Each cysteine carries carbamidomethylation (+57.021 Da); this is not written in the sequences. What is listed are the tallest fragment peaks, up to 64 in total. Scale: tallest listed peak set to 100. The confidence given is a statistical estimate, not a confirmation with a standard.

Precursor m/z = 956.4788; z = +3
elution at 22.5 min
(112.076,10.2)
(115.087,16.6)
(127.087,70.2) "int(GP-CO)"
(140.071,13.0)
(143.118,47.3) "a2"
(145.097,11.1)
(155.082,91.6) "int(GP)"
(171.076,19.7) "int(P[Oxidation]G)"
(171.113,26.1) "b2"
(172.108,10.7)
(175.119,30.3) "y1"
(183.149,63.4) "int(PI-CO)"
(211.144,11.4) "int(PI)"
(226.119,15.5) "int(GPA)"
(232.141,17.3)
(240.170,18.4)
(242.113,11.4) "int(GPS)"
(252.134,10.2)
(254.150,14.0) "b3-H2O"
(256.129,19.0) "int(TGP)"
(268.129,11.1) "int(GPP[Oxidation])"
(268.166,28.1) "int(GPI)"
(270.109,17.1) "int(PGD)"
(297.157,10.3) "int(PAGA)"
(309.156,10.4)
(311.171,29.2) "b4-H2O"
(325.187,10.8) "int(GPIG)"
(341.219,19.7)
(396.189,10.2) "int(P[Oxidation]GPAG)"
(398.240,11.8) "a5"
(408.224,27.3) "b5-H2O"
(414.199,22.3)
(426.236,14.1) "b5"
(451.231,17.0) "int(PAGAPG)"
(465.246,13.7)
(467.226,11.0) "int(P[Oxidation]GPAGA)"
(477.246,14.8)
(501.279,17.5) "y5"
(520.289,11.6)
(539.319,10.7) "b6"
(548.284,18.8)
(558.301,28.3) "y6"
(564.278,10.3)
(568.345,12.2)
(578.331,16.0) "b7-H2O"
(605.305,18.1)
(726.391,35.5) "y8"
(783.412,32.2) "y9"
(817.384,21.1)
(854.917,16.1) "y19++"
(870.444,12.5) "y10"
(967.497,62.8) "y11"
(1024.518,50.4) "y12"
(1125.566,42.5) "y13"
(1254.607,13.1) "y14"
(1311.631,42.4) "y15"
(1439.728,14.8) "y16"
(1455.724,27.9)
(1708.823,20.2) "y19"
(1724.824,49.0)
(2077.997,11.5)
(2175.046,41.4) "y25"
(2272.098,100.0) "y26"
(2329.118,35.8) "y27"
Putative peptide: GLTGPIGPP[Oxidation]GPAGAPGDKGETGPSGPAGPTGAR (confidence 0.30)
Precursor neutral mass: 2866.415 Da

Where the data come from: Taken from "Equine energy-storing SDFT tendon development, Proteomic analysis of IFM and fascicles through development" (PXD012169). Sample origin: Equus caballus. The sample: material: superficial digital flexor tendon fascicles; time: 1-2 years. The protease here was trypsin. The mass spectrometer used for acquisition was Q Exactive.